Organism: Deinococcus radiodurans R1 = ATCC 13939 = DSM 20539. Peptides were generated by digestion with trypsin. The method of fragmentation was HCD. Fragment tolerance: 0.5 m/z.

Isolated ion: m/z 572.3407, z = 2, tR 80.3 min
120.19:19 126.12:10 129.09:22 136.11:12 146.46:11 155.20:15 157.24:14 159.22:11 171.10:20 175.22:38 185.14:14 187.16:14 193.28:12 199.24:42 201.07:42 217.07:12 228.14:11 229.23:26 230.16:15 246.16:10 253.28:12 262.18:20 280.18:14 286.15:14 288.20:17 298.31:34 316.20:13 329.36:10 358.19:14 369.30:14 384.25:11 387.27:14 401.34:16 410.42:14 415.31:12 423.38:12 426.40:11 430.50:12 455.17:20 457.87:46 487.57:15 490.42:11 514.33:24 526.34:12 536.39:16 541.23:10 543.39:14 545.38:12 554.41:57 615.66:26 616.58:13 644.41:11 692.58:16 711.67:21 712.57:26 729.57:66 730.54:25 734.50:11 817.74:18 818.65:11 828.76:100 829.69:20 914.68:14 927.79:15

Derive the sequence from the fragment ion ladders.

At charge 2+, a precursor m/z of 572.3407 gives a neutral mass of 1142.667 Da.

y ions in order from the C-terminus, measured from water plus a proton (19.018):
y1 175.22: +156.20 = R
y3 401.34: +226.12 = tentatively E + P, or L/I + L/I, order unknown
y4 514.33: +112.99 = L/I
y5 615.66: +101.33 = T
y6 729.57: +113.91 = N
y7 828.76: +99.19 = V
y8 927.79: +99.03 = V
Taking the last y ion from MH+ leaves 215.88 = tentatively D + T, or E + S, order unknown

b ions: N-terminus first, starting mass one proton (1.007):
b2 217.07: +216.06 = tentatively D + T, or E + S, order unknown
b3 316.20: +99.13 = V
b4 415.31: +99.11 = V

From these steps alone: (216.06 Da)VVNTL(226.12 Da)R. L = Leu or Ile.

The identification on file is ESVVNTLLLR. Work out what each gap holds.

- ES: calculated 216.075, observed 216.06
- LL: calculated 226.168, observed 226.12
Whole peptide: calculated 1142.666 Da, measured 1142.667.

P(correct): 99%
Interpreted peaks: {"175.22": "y1", "401.34": "y3", "514.33": "y4", "615.66": "y5", "729.57": "y6", "828.76": "y7", "927.79": "y8", "217.07": "b2", "316.20": "b3", "415.31": "b4", "157.24": "y1-H2O", "712.57": "y6-NH3", "199.24": "b2-H2O", "298.31": "b3-H2O", "387.27": "a4", "288.20": "y2 or a3", "616.58": "y5 13C", "730.54": "y6 13C", "829.69": "y7 13C"}